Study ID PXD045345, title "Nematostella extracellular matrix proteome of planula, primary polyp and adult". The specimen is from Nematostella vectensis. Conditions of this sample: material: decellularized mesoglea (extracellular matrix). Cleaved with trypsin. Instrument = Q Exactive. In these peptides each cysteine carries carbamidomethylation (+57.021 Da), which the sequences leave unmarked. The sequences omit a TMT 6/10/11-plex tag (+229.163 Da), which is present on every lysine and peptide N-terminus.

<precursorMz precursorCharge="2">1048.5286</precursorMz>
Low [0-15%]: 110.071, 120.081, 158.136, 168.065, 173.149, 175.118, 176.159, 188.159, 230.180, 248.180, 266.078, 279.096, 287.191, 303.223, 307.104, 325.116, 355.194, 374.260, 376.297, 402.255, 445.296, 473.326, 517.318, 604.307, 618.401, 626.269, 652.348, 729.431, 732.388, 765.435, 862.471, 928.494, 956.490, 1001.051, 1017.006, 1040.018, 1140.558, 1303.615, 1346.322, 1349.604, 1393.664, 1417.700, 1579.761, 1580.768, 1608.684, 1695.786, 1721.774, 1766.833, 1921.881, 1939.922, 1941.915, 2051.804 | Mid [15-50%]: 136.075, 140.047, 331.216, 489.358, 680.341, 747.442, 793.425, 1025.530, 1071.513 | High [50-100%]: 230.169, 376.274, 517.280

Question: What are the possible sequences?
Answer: {"TADYLYDYDEEIK": "99%"}

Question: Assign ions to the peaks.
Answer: 517.280 b3; 230.169 cleaved tag; 376.274 y1; 680.341 b4; 489.358 y2; 331.216 b1; 793.425 b5; 747.442 y4; 136.075 immonium Y; 1025.530 y6; 1071.513 b7; 1349.604 b9; 618.401 y3; 1040.018 p-NH3++; 862.471 y5; 303.223 a1; 402.255 b2; 956.490 b6; 765.435 a5; 1303.615 y8; 1579.761 y10; 279.096 int(DY); 652.348 a4; 374.260 a2; 729.431 y4-H2O; 1140.558 y7; 928.494 a6